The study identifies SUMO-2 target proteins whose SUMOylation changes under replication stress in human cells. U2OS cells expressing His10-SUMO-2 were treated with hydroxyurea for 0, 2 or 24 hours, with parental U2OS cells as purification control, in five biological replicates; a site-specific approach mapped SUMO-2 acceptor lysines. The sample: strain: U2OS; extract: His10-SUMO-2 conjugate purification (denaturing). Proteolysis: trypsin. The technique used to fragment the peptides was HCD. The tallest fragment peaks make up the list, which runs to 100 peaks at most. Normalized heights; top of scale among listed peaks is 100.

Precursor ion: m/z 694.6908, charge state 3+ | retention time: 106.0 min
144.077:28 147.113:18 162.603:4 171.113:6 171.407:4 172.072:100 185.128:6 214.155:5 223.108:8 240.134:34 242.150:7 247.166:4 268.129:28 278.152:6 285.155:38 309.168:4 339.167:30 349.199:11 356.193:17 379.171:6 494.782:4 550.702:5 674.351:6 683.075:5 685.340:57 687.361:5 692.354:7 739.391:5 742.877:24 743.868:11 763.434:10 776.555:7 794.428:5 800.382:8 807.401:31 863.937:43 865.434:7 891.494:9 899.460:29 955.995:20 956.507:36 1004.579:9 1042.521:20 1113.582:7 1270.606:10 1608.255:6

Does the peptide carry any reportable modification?
Yes, it carries carbamylation on the N-terminus.

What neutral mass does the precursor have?
Mass (neutral) 2081.051 Da, computed as (m/z − 1.00728) × 3.

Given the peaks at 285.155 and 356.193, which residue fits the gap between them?
The peaks are 71.038 apart, matching alanine (A) with residue mass 71.037.

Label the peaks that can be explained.
147.11 y(1), 278.15 y(2), 685.34 y(5), 1270.61 y(10), 692.35 y(11)++, 742.88 y(12)++, 807.40 y(13)++, 863.94 y(14)++, 899.46 y(15)++, 956.00 y(16)++, 172.07 b(1), 285.16 b(2), 356.19 b(3), 268.13 b(2)-NH3, 339.17 b(3)-NH3, 739.39 b(13)-NH3++, 144.08 a(1), 185.13 int. LA

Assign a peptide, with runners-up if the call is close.
1. (carb)-QLALETIDINKDPYFMK: almost certain, 99%

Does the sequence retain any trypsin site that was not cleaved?
missed=1; after K11.